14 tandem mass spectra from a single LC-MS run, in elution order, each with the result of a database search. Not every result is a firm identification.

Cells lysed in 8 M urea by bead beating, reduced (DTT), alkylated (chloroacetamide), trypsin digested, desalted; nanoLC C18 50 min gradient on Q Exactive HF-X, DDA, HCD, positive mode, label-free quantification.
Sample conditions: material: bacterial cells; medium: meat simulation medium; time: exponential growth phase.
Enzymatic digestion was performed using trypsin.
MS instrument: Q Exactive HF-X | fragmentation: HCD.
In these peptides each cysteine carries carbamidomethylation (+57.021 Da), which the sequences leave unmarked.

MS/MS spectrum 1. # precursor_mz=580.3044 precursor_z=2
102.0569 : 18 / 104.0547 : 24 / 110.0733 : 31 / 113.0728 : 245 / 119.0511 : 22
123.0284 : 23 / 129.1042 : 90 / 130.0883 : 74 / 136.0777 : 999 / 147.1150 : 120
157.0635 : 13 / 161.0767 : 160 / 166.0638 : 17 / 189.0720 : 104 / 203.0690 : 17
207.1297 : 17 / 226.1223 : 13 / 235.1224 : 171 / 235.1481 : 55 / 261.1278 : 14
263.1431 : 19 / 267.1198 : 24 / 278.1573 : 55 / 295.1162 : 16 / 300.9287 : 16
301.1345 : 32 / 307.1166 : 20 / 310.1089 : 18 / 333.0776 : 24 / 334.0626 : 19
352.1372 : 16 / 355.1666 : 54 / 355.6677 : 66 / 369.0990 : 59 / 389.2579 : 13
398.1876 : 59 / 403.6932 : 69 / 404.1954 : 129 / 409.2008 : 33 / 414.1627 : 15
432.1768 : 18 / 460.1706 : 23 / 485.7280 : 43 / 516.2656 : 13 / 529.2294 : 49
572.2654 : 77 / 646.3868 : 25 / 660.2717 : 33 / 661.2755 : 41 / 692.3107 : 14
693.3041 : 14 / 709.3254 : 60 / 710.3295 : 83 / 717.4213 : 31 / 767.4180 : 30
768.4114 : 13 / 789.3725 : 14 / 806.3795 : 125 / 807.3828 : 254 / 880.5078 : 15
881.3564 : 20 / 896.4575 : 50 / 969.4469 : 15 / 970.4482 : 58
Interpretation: unassigned

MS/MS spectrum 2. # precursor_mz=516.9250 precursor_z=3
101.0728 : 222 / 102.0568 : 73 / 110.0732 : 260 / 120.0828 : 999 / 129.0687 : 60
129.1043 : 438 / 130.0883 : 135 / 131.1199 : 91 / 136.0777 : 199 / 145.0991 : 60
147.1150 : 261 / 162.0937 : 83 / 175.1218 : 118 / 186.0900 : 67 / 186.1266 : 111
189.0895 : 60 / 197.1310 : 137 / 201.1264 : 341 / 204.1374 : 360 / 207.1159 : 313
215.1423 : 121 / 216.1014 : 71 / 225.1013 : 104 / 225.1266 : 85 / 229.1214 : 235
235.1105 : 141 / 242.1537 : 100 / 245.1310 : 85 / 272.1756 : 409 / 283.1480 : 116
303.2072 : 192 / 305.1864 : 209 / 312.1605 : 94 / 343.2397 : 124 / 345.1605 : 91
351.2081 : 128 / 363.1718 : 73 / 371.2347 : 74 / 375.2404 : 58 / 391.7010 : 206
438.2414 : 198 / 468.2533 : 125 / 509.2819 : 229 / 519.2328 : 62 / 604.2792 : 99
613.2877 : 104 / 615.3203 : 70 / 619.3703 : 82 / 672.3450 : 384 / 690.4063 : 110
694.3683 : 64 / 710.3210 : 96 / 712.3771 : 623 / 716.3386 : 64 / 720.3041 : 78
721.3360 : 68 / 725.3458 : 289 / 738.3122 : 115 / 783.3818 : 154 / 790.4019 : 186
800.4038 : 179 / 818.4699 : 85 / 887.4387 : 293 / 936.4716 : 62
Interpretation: VEISSD[-18.0106]SHPFYTGK (confidence 35%) or VEIS[-18.0106]SDSHPFYTGK (confidence 25%) or VEISS[-18.0106]DSHPFYTGK (confidence 25%)
Ion assignments, assuming the first: {"102.0568": "imm(E)", "110.0732": "imm(H)", "120.0828": "imm(F)", "129.1043": "y1-H2O", "130.0883": "y1-NH3", "136.0777": "imm(Y)", "147.1150": "y1", "186.1266": "y2-H2O", "201.1264": "a2", "204.1374": "y2", "225.1013": "int(SH)", "229.1214": "b2", "245.1310": "int(PF)", "305.1864": "y3", "468.2533": "y4", "604.2792": "y11(2+)", "613.2877": "b6", "615.3203": "y5", "694.3683": "y6-H2O", "712.3771": "y6", "716.3386": "y13-H2O(2+)", "725.3458": "y13(2+)", "936.4716": "y8"}

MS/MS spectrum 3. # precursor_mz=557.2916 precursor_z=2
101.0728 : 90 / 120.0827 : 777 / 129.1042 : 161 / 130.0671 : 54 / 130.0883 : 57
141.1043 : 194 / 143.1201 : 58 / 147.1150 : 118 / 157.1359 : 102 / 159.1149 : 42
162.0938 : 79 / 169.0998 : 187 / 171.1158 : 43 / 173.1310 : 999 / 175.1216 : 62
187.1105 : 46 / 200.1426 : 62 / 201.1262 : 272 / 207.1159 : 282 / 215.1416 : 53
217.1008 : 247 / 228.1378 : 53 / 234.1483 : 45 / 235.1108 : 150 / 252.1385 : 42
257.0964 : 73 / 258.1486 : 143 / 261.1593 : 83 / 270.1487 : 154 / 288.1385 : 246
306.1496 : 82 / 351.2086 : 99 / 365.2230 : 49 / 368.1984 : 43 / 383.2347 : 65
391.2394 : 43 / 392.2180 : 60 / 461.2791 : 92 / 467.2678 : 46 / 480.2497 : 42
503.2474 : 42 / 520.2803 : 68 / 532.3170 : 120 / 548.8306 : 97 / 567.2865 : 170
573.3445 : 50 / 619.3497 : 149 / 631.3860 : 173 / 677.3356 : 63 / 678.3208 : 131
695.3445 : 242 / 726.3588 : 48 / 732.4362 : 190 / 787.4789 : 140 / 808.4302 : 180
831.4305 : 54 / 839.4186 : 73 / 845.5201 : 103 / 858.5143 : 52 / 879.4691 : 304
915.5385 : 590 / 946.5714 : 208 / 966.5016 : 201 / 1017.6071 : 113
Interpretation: FSAIQSEGFK (confidence 99%)
Molecular formula: C51H76N12O16 | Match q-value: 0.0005
Ion assignments: {"101.0728": "imm(Q)", "120.0827": "imm(F)", "129.1042": "y1-H2O", "130.0883": "y1-NH3", "147.1150": "y1", "207.1159": "a2", "217.1008": "b2-H2O", "235.1108": "b2", "288.1385": "b3-H2O", "306.1496": "b3", "351.2086": "y3", "480.2497": "y4", "567.2865": "y5", "677.3356": "y6-H2O", "678.3208": "y6-NH3", "695.3445": "y6", "808.4302": "y7", "879.4691": "y8", "966.5016": "y9"}

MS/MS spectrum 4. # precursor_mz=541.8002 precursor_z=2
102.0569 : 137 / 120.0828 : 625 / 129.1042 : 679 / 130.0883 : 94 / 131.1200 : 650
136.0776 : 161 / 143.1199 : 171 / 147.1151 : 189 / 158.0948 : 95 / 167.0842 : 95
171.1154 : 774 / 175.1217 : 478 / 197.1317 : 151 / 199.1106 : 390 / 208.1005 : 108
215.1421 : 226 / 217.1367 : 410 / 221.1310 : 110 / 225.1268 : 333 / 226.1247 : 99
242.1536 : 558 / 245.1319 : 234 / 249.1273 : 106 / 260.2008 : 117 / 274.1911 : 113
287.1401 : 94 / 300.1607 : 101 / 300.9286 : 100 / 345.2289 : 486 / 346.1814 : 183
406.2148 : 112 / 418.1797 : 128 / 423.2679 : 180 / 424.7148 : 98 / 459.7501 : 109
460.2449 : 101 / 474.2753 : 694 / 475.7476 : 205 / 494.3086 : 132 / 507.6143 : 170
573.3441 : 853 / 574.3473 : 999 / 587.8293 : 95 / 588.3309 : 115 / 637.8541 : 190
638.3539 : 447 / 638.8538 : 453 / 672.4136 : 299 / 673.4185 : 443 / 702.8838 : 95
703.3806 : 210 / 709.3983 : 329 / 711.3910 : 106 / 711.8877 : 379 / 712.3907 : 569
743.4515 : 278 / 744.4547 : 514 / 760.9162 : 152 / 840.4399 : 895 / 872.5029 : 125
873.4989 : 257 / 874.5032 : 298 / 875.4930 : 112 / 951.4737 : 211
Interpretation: LQMSQAYLK as its M+1 isotope (confidence 99%)
Molecular formula: C48H80N12O14S | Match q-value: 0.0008
Ion assignments: {"129.1042": "y1-H2O", "130.0883": "y1-NH3", "136.0776": "imm(Y)", "147.1151": "y1", "225.1268": "b2-NH3", "242.1536": "b2", "260.2008": "y2", "423.2679": "y3", "475.7476": "y8-H2O(2+)", "494.3086": "y4", "709.3983": "y6", "840.4399": "y7", "951.4737": "y8-NH3"}

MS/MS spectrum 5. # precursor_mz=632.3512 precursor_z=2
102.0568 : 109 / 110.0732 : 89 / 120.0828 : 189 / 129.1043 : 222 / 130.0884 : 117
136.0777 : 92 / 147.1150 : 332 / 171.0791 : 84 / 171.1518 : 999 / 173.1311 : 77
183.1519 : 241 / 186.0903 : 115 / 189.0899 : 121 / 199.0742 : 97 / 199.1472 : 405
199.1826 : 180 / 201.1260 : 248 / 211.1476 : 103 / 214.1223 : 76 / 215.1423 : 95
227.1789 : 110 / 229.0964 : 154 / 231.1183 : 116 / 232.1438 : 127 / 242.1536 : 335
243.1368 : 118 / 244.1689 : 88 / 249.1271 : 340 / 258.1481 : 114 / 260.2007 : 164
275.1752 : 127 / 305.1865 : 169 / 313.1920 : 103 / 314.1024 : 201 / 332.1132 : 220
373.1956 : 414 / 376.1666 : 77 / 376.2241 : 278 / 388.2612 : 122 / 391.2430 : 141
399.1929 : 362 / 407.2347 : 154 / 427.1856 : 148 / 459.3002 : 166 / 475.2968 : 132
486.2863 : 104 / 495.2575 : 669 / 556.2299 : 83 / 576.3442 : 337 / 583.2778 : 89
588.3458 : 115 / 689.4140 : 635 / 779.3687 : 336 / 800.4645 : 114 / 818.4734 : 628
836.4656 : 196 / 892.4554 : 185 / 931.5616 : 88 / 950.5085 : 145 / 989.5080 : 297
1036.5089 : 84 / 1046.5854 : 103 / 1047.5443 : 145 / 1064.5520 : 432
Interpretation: VVNNFTEALQK as its M+1 isotope (confidence 99%)
Molecular formula: C56H91N15O18 | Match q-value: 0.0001
Ion assignments: {"102.0568": "imm(E)", "120.0828": "imm(F)", "129.1043": "y1-H2O", "130.0884": "y1-NH3", "147.1150": "y1", "171.1518": "a2", "199.1472": "b2", "258.1481": "y2-NH3", "275.1752": "y2", "313.1920": "b3", "376.1666": "int(NNF)", "388.2612": "y3", "459.3002": "y4", "588.3458": "y5", "836.4656": "y7", "950.5085": "y8", "1064.5520": "y9"}

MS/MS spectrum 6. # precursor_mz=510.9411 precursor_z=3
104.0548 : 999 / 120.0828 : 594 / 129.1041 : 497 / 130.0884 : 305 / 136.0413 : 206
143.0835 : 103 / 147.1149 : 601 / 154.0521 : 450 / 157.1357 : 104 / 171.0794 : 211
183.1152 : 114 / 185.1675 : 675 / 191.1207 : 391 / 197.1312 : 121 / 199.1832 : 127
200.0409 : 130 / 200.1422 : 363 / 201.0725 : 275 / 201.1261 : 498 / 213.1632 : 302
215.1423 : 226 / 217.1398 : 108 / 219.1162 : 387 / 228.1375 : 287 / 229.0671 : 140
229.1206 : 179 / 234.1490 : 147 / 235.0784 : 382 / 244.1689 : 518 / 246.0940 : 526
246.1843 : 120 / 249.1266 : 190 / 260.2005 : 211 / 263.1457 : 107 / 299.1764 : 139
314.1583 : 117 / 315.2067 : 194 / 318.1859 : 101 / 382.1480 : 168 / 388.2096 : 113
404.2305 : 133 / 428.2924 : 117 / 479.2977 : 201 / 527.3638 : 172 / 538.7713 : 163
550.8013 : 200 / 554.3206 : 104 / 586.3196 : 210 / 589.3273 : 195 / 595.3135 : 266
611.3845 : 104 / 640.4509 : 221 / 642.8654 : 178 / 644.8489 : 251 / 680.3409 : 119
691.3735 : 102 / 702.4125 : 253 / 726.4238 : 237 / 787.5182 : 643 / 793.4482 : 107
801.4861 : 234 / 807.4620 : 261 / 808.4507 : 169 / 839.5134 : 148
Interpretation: MNLANM[+15.9949]IDHTLLK as its M+1 isotope (confidence 99%)
Molecular formula: C65H112N18O20S2 | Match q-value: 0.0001
Ion assignments: {"104.0548": "imm(M)", "129.1041": "y1-H2O", "130.0884": "y1-NH3", "147.1149": "y1", "229.0671": "b2-NH3", "246.0940": "b2", "260.2005": "y2", "299.1764": "int(NLA)", "550.8013": "y9(2+)", "554.3206": "y10-CH4SO(2+)", "586.3196": "y10(2+)", "642.8654": "y11(2+)", "691.3735": "y12-NH3(2+)", "726.4238": "y6", "839.5134": "y7"}

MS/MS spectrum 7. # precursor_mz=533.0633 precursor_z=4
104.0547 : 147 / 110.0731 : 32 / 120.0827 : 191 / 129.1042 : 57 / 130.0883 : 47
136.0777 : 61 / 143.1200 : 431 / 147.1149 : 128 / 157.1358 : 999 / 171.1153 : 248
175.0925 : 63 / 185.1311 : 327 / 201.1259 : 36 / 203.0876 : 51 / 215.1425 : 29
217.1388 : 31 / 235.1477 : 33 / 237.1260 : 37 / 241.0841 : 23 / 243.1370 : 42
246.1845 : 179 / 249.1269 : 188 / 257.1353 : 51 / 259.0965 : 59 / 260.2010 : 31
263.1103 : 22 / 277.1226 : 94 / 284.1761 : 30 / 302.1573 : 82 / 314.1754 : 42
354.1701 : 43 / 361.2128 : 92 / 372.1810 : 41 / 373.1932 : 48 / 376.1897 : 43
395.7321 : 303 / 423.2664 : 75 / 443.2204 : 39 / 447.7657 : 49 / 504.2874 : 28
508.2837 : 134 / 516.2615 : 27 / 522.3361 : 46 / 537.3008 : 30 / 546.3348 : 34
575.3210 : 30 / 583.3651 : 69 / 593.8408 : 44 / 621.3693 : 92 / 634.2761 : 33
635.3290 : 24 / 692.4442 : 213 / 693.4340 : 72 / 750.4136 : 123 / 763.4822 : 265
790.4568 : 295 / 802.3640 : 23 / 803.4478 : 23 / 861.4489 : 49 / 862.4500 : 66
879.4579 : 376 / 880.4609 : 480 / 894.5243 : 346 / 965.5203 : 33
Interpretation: unidentified

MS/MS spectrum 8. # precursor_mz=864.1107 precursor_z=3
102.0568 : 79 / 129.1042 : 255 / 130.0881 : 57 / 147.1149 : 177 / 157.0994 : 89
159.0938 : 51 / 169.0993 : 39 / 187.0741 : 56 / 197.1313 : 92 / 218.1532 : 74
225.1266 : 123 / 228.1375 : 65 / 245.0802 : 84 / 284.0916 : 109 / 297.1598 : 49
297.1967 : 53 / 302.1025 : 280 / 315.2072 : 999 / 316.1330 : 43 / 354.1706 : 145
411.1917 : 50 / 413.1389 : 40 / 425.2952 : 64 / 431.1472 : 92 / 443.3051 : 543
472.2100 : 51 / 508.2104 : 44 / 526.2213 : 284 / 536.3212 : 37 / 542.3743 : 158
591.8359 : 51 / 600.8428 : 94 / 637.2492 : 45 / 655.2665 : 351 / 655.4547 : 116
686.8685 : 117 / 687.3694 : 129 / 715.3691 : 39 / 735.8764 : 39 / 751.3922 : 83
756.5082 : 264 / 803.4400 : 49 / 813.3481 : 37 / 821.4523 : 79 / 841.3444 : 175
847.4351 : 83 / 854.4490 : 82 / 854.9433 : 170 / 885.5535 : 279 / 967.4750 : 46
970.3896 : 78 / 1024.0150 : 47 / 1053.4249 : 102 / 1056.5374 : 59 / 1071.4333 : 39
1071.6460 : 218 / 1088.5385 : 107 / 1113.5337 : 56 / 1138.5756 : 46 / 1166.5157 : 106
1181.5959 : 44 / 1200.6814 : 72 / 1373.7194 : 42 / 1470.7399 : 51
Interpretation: GVASVELFRPEYYQM[+15.9949]SAEEVIR as its M+1 isotope (confidence 80%)
Ion assignments: {"102.0568": "imm(E)", "129.1042": "a2", "157.0994": "b2", "228.1375": "b3", "297.1598": "b4-H2O", "803.4400": "b8", "967.4750": "y15(2+)", "1024.0150": "y16(2+)", "1056.5374": "y17-CH4SO(2+)", "1088.5385": "y17(2+)", "1181.5959": "y19(2+)"}

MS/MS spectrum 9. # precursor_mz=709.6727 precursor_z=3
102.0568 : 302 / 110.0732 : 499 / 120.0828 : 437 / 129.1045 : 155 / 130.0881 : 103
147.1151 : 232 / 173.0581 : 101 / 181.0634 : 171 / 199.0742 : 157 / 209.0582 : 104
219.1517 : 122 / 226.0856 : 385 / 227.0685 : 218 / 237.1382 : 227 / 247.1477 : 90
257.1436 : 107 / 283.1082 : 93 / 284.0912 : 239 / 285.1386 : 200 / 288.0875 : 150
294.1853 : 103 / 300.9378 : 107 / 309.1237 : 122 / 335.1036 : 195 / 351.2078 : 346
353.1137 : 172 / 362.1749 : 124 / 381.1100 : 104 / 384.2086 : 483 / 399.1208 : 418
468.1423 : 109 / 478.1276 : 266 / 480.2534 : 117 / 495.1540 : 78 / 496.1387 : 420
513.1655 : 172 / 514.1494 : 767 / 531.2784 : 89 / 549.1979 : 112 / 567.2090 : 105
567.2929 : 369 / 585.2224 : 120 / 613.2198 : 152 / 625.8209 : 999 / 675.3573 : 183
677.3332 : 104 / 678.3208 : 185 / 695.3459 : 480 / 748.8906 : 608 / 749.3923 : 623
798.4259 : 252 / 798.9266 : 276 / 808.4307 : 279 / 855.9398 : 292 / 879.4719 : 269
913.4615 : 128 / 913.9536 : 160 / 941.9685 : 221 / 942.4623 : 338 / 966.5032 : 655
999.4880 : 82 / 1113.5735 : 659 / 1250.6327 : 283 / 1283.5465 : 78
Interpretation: unidentified

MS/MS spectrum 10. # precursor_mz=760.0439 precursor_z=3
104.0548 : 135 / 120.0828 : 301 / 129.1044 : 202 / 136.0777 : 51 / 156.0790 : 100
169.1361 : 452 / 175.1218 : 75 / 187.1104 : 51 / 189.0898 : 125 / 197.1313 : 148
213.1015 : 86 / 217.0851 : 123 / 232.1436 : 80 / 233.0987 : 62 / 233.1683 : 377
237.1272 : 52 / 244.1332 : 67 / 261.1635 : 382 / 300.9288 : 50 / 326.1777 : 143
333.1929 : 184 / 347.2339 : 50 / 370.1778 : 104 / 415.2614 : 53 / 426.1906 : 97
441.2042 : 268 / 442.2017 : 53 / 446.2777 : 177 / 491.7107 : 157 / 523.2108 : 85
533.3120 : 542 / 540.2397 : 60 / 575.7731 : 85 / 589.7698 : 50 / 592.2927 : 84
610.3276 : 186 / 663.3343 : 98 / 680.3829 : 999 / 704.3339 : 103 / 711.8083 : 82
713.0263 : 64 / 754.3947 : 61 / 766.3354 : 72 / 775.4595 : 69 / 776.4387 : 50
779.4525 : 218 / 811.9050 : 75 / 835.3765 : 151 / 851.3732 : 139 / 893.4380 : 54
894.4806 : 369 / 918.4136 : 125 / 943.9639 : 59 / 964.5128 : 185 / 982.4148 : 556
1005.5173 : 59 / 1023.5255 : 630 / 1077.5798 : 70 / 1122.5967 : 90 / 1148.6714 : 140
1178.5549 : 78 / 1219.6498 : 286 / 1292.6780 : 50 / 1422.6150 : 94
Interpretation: IFMTYDGSANTISTLAHELGH (confidence 99%)
Molecular formula: C100H152N26O33S | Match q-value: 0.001
Ion assignments: {"104.0548": "imm(M)", "120.0828": "imm(F)", "136.0777": "imm(Y)", "156.0790": "y1", "213.1015": "y2", "233.1683": "a2", "261.1635": "b2", "592.2927": "y5", "663.3343": "y6", "754.3947": "y15(2+)", "811.9050": "y16(2+)", "893.4380": "y17(2+)", "943.9639": "y18(2+)", "1077.5798": "y10", "1292.6780": "y12"}

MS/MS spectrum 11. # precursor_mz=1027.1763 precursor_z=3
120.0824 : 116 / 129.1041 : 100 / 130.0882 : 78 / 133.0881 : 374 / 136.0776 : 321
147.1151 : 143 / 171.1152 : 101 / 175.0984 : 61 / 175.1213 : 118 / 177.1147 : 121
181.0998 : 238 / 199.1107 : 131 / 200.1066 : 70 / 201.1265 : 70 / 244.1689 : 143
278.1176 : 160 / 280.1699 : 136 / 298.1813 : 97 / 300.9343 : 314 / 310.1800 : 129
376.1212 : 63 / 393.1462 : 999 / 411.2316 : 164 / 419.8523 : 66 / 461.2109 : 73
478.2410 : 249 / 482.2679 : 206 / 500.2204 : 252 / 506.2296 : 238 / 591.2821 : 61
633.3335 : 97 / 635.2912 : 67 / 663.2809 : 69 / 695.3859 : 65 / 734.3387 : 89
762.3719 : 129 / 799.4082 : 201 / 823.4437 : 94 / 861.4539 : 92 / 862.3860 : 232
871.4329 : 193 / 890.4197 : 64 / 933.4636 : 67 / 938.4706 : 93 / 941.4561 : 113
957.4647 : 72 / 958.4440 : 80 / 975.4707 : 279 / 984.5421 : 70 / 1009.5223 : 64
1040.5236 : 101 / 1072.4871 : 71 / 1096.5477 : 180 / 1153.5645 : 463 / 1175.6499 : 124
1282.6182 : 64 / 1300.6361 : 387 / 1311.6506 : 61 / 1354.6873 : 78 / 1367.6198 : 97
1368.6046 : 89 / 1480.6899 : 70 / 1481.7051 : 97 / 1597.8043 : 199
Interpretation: YNDIPTWDYAQLPTVFGGTDQNVATYK as its M+2 isotope (confidence 99%)
Molecular formula: C141H201N33O45 | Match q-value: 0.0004
Ion assignments: {"120.0824": "imm(F)", "129.1041": "y1-H2O", "130.0882": "y1-NH3", "136.0776": "imm(Y)", "147.1151": "y1", "171.1152": "int(VA)", "181.0998": "int(PT-H2O)", "199.1107": "int(PT)", "200.1066": "int(AQ)", "201.1265": "int(TV)", "278.1176": "b2", "280.1699": "int(PTV-H2O)", "298.1813": "int(PTV)", "310.1800": "y2", "376.1212": "b3-NH3", "393.1462": "b3", "411.2316": "y3", "482.2679": "y4", "500.2204": "int(PTWD)", "506.2296": "b4", "695.3859": "y6", "799.4082": "y15(2+)", "823.4437": "y7", "890.4197": "b7", "938.4706": "y8", "1096.5477": "y10", "1153.5645": "y11", "1282.6182": "y12-H2O", "1300.6361": "y12", "1367.6198": "b11", "1480.6899": "b12", "1481.7051": "b12 iso1", "1597.8043": "y15"}

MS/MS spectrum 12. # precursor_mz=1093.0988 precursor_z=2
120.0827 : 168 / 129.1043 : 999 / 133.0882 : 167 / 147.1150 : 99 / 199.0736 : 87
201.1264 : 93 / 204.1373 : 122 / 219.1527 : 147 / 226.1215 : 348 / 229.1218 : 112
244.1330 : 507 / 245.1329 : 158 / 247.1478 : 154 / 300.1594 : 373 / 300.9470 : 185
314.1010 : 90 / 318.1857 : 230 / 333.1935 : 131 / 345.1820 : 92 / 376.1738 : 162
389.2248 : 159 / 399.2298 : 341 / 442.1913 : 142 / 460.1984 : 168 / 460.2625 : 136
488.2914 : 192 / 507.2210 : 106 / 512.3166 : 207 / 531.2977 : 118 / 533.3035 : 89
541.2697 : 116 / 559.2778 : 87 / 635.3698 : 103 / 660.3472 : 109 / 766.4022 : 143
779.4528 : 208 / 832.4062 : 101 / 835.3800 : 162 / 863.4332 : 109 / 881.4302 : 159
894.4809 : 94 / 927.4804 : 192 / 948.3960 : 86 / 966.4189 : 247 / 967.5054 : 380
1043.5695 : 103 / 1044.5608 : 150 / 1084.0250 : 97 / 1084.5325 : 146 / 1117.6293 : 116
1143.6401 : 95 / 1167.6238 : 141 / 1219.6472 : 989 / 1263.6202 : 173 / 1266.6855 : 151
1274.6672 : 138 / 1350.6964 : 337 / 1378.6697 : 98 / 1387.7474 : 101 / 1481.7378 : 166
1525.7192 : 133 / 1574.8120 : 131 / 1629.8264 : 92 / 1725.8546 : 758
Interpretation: DIAVLVNN[+0.9840]EVTNATLEDIIK (confidence 40%) or DIAVLVN[+0.9840]NEVTNATLEDIIK (confidence 40%)
Ion assignments, assuming the first: {"129.1043": "y1-H2O", "147.1150": "y1", "201.1264": "a2", "229.1218": "b2", "300.1594": "b3", "399.2298": "b4", "512.3166": "b5", "1117.6293": "y10", "1574.8120": "y14"}

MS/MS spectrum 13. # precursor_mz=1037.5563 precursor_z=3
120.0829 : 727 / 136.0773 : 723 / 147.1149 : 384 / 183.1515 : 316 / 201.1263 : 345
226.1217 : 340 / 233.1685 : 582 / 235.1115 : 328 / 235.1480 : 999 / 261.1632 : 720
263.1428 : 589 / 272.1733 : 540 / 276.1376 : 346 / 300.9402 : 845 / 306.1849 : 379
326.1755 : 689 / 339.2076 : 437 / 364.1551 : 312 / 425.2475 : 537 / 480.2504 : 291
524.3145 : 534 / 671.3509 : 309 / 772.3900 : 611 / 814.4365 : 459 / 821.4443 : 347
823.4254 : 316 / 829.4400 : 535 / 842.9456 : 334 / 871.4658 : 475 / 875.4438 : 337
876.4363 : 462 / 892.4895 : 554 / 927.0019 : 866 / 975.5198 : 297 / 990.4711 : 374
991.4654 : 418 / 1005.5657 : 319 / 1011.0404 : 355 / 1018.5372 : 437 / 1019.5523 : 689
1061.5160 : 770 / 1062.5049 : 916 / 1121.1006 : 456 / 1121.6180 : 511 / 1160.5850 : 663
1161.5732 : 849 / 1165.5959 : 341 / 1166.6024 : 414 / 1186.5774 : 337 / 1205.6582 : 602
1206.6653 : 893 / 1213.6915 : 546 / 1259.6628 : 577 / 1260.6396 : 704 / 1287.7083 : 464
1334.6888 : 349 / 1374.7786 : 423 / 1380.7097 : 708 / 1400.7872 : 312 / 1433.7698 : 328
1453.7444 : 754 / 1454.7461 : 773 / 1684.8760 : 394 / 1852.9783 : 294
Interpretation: LASAEVEGIGFAIPINDAEPIINSLEKN[+0.9840]GK (confidence 40%) or LASAEVEGIGFAIPINDAEPIIN[+0.9840]SLEKNGK (confidence 5%)
Ion assignments, assuming the first: {"120.0829": "imm(F)", "147.1149": "y1", "927.0019": "y17(2+)", "1121.1006": "y21(2+)", "1213.6915": "y11", "1454.7461": "y28-H2O(2+)", "1852.9783": "y17"}

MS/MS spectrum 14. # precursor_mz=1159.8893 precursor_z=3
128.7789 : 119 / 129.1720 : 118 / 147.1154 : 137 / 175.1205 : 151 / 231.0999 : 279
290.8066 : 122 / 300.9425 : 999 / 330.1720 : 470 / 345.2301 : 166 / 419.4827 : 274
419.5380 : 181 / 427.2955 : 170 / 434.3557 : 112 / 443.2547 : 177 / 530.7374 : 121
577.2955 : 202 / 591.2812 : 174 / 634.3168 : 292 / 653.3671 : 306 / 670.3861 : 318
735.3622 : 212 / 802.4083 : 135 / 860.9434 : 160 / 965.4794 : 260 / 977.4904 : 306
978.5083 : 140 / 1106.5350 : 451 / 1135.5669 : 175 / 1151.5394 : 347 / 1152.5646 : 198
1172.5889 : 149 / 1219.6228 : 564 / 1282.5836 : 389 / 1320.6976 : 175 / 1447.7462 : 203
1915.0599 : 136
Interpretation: ADKEFPFDTNDVNLMVGDAIMDAYNDDIAVR as its M+3 isotope (confidence 55%)
Ion assignments: {"175.1205": "y1", "345.2301": "y3", "591.2812": "b5", "802.4083": "y7", "965.4794": "y8", "1151.5394": "y10", "1282.5836": "y11"}